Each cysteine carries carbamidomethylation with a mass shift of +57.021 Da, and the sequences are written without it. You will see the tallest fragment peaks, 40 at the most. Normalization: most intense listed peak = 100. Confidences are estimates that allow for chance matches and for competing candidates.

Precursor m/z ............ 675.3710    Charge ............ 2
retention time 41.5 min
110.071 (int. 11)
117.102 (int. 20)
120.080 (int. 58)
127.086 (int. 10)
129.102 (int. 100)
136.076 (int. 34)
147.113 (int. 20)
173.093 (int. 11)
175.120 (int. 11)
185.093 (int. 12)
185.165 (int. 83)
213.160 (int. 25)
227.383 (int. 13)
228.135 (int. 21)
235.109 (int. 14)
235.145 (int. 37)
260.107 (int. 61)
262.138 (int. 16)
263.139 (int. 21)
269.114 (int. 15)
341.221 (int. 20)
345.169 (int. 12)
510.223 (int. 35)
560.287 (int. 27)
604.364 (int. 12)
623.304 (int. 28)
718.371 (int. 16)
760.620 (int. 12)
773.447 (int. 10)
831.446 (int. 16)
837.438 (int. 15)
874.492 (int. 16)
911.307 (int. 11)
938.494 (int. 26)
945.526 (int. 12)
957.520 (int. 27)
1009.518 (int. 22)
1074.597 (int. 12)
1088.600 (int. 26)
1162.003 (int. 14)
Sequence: IVQATTLLTM[+15.9949]DK (99%)
Modifications: oxidation on M10
Monoisotopic mass: 1348.7272 Da
Cleavages seen: 8 of 11
Protein match: Afadin (AFDN, P55196)
Taxon: Homo sapiens
Stretches of unproven order: I1-V2, T6-L7, T9-M10
Fragment annotation: y1-H2O at 129.10 | a2 at 185.17 | y4 at 510.22 | y5 at 623.30 | y10-H2O 2+ at 560.29 | b10 at 1088.60 | y8 at 938.49 | b2 at 213.16 | y9 at 1009.52 | y1 at 147.11 | b3 at 341.22 | y6-H2O at 718.37 | y2 at 262.14 | y8-CH4SO at 874.49 | y7 at 837.44 | y9-CH4SO at 945.53

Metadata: The biological material was derived from Homo sapiens. The protease here was trypsin. MS/MS acquired on Q Exactive HF.